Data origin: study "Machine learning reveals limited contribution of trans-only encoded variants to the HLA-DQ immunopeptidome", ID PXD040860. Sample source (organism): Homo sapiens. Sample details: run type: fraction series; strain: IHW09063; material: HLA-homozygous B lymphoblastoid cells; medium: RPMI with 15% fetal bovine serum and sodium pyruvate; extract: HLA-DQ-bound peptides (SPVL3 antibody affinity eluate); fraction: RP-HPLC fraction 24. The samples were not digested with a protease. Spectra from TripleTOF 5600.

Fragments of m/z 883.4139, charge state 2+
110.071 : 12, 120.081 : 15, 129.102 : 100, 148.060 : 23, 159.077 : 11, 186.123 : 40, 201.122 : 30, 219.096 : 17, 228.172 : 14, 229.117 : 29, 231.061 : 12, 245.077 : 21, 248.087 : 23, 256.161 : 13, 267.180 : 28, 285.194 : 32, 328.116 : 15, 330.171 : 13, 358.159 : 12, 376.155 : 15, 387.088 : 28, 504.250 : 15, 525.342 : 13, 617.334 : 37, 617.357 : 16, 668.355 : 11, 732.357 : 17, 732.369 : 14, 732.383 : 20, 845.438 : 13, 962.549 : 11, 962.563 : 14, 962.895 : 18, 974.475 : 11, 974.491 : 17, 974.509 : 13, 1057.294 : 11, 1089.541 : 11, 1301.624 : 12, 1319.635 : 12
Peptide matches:
  KM(+15.99)DLIDLEDETIDAE	99%
Molecular formula: C73H120N16O32S
Intensity explained: 28%
Bonds covered: 9 of 14
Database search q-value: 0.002
Organism: Homo sapiens
Fragment assignments:
617.33 b(5)
148.06 y(1)
732.36 b(6)
974.49 b(8)
219.10 y(2)
376.16 internal M(+15.99)DL
504.25 b(4)
330.17 internal TID
845.44 b(7)
358.16 internal DLE
1301.62 b(11)-H2O
1319.64 b(11)
668.36 b(6)-CH4SO
1089.54 b(9)